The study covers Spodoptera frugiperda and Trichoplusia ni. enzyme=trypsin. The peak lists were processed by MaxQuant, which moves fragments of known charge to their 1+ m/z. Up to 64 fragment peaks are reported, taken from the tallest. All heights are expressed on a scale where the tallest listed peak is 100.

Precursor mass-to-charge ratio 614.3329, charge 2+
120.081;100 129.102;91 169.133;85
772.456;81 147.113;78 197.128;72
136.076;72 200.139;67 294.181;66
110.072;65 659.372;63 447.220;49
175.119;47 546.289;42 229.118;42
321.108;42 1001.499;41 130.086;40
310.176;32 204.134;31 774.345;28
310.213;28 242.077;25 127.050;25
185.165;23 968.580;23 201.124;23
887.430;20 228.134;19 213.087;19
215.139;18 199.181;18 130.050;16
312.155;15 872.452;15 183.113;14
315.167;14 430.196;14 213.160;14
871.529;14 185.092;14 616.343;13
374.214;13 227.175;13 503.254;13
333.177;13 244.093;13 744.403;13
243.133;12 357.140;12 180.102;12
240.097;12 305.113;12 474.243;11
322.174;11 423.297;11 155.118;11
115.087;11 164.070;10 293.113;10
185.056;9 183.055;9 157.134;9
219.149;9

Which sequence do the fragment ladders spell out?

For the precursor at m/z 614.3329 in charge state 2+, the neutral mass is 1226.651 Da.

y series read C-terminus first; origin at water plus a proton (19.018):
y1 147.113: +128.095 = K
y2 204.134: +57.021 = G
y3 333.177: +129.043 = E
y4 447.220: +114.043 = N
y5 546.289: +99.069 = V
y6 659.372: +113.083 = L/I
y7 772.456: +113.084 = L/I
y8 871.529: +99.073 = V
y9 968.580: +97.051 = P
Final y -> MH+: 259.08 = an unread stretch

Result: {259.08}PVLLVNEGK, incomplete where a mass is shown. L = Leu or Ile.

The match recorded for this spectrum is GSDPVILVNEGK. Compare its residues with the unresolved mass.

GSD weighs 259.080, for the gap of 259.08.
Total: 1226.651 Da calculated, 1226.651 Da from the precursor.

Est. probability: 99%
Peak identities: b2-H2O 127.050; y1-H2O 129.102; y1-NH3 130.086; y1 147.113; y2 204.134; b3-H2O 242.077; internal PVI 310.213; internal DPV 312.155; y3-H2O 315.167; y3 333.177; b4 357.140; internal PVIL 423.297; y4-NH3 430.196; y4 447.220; y5 546.289; y6 659.372; y7 772.456; y8 871.529; y9 968.580